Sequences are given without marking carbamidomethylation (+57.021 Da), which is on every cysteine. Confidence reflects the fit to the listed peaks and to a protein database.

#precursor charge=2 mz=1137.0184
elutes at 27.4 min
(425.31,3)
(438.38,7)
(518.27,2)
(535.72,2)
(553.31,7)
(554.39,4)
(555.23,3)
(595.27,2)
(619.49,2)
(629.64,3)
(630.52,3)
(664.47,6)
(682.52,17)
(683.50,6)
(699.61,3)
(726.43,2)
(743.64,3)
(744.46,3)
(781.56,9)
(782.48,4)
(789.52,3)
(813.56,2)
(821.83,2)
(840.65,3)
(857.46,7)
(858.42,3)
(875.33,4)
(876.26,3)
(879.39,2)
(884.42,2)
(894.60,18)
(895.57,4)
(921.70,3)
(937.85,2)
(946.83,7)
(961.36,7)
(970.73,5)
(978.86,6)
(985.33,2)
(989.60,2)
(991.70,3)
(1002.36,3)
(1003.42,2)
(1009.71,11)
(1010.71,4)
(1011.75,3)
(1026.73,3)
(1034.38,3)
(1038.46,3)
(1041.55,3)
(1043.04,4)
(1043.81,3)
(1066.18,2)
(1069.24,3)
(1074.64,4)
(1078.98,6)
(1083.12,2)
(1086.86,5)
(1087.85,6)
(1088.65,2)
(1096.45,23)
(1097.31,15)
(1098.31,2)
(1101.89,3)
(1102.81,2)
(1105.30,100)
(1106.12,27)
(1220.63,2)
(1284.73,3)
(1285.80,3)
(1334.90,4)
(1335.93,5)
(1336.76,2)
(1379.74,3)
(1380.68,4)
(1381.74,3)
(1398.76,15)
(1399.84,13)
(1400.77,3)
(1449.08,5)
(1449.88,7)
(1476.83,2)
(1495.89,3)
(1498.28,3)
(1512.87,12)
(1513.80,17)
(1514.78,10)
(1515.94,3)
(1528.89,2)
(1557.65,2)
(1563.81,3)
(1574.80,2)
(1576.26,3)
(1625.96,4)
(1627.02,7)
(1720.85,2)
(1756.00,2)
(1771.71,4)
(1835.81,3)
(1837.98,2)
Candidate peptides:
1) TSQNSELN(deam)NM(ox)QDLVEDYKK - very likely
Monoisotopic mass: 2272.0165 Da
Explained intensity: 32%
Backbone bonds with an ion: 11 of 18
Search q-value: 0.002
Protein: Keratin, type II cytoskeletal 2 epidermal (KRT2, P35908)
Location: 248-266
Measured neutral mass: 2272.022 Da
Residues the ladder does not order: T1-S2, Q3-S5, E6-L7, M10-Q11, Y17-K19
Peak identities: 438.38 y3 +YKK, 553.31 y4 +D, 682.52 y5 +E, 781.56 y6 +V, 894.60 y7 +L, 1009.71 y8 +D, 1284.73 y10 +M(ox)Q, 1398.76 y11 +N, 1513.80 y12 +N(deam), 1756.00 y14 +EL, 1043.04 y17^2 +QNS, 518.27 b5, 989.60 b9, 1379.74 b12 +M(ox)QD, 1720.85 b15 +LVE, 1835.81 b16 +D, 664.47 y5-H2O, 991.70 y8-H2O, 1380.68 y11-H2O, 857.46 b8-H2O, 1574.80 b14-NH3, 1563.81 a14, 683.50 y5+i, 782.48 y6+i, 895.57 y7+i, 1010.71 y8+i, 1399.84 y11+i, 1514.78 y12+i

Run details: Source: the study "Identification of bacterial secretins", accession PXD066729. Conditions of this sample: material: cell envelope. The proteins had been digested by trypsin. Fragmentation: CID; instrument: LTQ Orbitrap Elite. MS2 resolution: low (0.5 m/z tolerance).